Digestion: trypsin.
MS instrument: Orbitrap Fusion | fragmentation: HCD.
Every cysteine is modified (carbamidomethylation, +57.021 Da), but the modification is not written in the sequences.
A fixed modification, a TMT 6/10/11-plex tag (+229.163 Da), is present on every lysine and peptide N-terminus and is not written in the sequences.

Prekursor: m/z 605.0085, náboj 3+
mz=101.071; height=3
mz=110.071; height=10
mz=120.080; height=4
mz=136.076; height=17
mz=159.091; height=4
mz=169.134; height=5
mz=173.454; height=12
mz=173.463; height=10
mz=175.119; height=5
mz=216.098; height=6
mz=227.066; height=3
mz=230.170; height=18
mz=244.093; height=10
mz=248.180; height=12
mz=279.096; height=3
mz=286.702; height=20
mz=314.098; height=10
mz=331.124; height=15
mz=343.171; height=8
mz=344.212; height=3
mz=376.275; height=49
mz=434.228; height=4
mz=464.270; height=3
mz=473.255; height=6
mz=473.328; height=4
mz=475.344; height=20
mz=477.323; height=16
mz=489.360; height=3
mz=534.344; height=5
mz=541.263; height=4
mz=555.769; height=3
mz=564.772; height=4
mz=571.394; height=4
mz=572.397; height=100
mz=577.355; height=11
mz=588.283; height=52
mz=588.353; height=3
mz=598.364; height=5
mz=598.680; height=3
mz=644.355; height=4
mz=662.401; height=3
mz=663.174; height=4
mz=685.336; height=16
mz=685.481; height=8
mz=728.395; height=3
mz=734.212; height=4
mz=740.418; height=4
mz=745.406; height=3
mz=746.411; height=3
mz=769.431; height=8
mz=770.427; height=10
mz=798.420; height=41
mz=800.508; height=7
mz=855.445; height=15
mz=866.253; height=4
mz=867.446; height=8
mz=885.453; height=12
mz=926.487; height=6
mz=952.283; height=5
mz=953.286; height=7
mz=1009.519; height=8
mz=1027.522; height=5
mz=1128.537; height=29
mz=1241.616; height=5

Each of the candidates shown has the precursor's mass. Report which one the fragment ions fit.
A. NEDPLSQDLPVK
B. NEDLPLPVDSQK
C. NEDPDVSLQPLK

Option A, NEDPLSQDLPVK. How many b and y ions match? 14 for A, 5 for B and 6 for C.

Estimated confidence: 0.99
Interpreted peaks:
376.28,y1
475.34,y2
572.40,y3
286.70,y3²⁺
685.48,y4
800.51,y5
344.21,b1
473.26,b2
588.28,b3
685.34,b4
798.42,b5
885.45,b6
1128.54,b8
1241.62,b9
867.45,b6-H2O
770.43,a5
216.10,internal SQ
244.09,internal QD
331.12,internal SQD
541.26,internal PLSQD
101.07,imm Q
230.17,cleaved tag